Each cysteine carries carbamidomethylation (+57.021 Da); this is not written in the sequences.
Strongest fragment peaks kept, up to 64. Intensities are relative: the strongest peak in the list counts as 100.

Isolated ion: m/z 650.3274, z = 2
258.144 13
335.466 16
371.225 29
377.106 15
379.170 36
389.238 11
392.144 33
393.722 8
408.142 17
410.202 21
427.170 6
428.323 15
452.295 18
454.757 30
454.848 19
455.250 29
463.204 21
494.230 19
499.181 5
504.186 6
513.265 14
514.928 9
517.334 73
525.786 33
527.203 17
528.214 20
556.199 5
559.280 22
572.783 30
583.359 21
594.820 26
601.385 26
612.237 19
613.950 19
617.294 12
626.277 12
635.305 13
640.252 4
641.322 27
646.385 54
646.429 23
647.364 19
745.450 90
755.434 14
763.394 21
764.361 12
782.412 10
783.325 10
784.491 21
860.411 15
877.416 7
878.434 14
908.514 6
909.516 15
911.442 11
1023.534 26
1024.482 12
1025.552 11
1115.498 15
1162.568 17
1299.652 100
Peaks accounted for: 258.144 y(2)-H2O+ | 371.225 y(3)-H2O+ | 389.238 y(3)+ | 392.144 b(3)+ | 408.142 int(EDY) | 454.757 y(7)++ | 517.334 y(4)+ | 641.322 parent-H2O++ | 646.385 y(5)+ | 745.450 y(6)+ | 783.325 b(6)+ | 908.514 y(7)+ | 1023.534 y(8)+ | 1024.482 b(8)+ | 1299.652 parent+
Peptide: FEDYVEKLEK
P(correct): 0.99
PTMs: none; Calculated monoisotopic mass: 1298.6394 Da; Precursor error: +0.6 ppm; Matched intensity: 41%; Protein: Glycine--tRNA ligase beta subunit (glyS, Q57EW1); Residues: 206-215; Organism: Brucella abortus; Order not shown by the fragments: F1-E2, E9-K10

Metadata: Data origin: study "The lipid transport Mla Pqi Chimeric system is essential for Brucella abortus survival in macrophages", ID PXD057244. Biological source: Brucella abortus. Experimental condition: material: cell lysate; extract: Strep-tag affinity pull-down of MpcA (MagStrep XT beads). Peptides were generated by digestion with trypsin. Instrument for these spectra: timsTOF Pro.